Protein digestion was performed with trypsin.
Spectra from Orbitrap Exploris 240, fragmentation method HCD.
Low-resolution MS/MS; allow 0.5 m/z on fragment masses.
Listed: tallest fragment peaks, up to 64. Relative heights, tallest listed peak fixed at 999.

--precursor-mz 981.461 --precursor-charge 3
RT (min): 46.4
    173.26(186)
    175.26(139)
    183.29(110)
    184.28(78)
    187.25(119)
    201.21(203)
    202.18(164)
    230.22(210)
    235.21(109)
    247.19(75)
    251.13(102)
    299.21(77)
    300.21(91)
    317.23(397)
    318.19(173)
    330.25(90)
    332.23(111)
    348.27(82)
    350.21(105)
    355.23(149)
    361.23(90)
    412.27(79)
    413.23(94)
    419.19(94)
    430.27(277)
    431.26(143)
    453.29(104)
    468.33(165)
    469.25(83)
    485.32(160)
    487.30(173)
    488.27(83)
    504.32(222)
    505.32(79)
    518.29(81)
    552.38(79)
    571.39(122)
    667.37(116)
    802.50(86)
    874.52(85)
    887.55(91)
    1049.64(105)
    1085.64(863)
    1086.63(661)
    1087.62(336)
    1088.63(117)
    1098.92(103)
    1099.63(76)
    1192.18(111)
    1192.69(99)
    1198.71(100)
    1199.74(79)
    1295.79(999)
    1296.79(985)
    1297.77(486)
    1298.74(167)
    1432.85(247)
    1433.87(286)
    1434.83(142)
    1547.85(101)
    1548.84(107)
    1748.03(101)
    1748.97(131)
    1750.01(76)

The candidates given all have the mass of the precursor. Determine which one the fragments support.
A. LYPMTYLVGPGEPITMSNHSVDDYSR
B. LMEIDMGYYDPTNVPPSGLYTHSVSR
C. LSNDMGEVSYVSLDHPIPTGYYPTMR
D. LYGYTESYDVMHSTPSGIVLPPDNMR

(C)
Number of matched b and y ions: 4 for A, 3 for B, 14 for C and 3 for D.

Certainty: 99%
Peak identities: y1 (175.26); y4 (504.32); y5 (667.37); y7 (887.55); y9 (1085.64); y10 (1198.71); y11 (1295.79); y12 (1432.85); y13 (1547.85); y15 (1748.03); y15^2 (874.52); y19^2 (1098.92); b2 (201.21); b4 (430.27); y4-17 (487.30); b2-18 (183.29); b4-18 (412.27); b4-17 (413.23); a2 (173.26); y4+i (505.32); y9+i (1086.63); y10+i (1199.74); y11+i (1296.79); y13+i (1548.84); y15+i (1748.97)